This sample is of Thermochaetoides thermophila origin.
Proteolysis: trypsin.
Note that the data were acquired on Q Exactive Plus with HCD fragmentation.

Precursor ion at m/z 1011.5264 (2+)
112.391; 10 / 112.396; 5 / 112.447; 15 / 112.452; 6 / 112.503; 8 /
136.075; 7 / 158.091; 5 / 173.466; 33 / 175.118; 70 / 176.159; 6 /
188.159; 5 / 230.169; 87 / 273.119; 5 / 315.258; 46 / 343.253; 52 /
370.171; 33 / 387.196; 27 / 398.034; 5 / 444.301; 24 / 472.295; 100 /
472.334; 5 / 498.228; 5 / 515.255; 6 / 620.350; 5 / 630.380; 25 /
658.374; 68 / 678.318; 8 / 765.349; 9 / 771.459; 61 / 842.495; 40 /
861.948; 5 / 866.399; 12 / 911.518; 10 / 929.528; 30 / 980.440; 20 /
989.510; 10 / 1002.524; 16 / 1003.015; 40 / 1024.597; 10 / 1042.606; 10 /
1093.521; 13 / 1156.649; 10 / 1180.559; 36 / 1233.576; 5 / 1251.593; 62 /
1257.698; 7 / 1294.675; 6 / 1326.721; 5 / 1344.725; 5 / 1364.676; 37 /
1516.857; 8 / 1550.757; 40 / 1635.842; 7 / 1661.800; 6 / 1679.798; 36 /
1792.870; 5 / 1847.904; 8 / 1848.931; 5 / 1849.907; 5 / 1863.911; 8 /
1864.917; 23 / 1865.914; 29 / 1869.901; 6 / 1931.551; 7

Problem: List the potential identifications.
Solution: {"[TMT6plex]-IEWLASLNTSYQPDR": "99%"}

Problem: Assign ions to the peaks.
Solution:
m/z 136.075: immonium Y
m/z 158.091: y1-NH3
m/z 175.118: y1
m/z 230.169: whole tag
m/z 273.119: y2-NH3
m/z 315.258: a1
m/z 343.253: b1
m/z 370.171: y3-NH3
m/z 387.196: y3
m/z 444.301: a2
m/z 472.295: b2
m/z 498.228: y4-NH3
m/z 515.255: y4
m/z 630.380: a3
m/z 658.374: b3
m/z 678.318: y5
m/z 765.349: y6
m/z 771.459: b4
m/z 842.495: b5
m/z 866.399: y7
m/z 911.518: b6-H2O
m/z 929.528: b6
m/z 980.440: y8
m/z 1002.524: parent-H2O++
m/z 1003.015: parent-NH3++
m/z 1024.597: b7-H2O
m/z 1042.606: b7
m/z 1093.521: y9
m/z 1156.649: b8
m/z 1180.559: y10
m/z 1233.576: y11-H2O
m/z 1251.593: y11
m/z 1257.698: b9
m/z 1326.721: b10-H2O
m/z 1344.725: b10
m/z 1364.676: y12
m/z 1550.757: y13
m/z 1635.842: b12
m/z 1661.800: y14-H2O
m/z 1679.798: y14

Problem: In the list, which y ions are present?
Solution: y1, y3, y4, y5, y6, y7, y8, y9, y10, y11, y12, y13 and y14.